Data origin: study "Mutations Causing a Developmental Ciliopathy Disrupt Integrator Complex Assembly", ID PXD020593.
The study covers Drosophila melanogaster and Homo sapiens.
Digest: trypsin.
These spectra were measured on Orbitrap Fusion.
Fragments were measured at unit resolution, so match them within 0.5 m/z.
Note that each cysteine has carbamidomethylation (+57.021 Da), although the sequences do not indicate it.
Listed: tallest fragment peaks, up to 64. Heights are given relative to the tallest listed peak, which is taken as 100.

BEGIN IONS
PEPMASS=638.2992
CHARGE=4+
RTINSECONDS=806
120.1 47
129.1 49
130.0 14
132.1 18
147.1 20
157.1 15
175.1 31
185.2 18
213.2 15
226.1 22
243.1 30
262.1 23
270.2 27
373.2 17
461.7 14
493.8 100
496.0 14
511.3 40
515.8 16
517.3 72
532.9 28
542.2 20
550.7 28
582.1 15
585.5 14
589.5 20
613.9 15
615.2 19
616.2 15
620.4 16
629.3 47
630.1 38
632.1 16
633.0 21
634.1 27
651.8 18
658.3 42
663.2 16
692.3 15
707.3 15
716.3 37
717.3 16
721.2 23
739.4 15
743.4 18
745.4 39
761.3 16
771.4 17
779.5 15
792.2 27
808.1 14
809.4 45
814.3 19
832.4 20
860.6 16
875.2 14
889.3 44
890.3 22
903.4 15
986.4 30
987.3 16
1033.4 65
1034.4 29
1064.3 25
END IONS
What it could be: {"RLPGSFSSTGEESDNPPESSGEKR": "99%"}
Modifications: none | Precursor mass error: +1.8 ppm | Matched intensity: 44% | Cleavages seen: 13 of 23 | Protein's organism: Drosophila melanogaster | Order not fixed by the main ion series: R1-L2, P3-S5, G10-E11, S13-D14, P17-E18, S19-K23
Peak annotations: {"120.1": "imm. F", "129.1": "a1", "157.1": "y1-H2O", "175.1": "y1", "270.2": "b2", "373.2": "b7^2+", "493.8": "y9^2+", "511.3": "b5", "550.7": "y10^2+", "651.8": "y12^2+", "658.3": "b6", "663.2": "y6", "716.3": "y13^2+", "745.4": "b7", "809.4": "y15^2+", "814.3": "b8-H2O", "832.4": "b8", "889.3": "y8", "890.3": "y8 isotope", "903.4": "y17^2+", "986.4": "y9", "987.3": "y9 isotope"}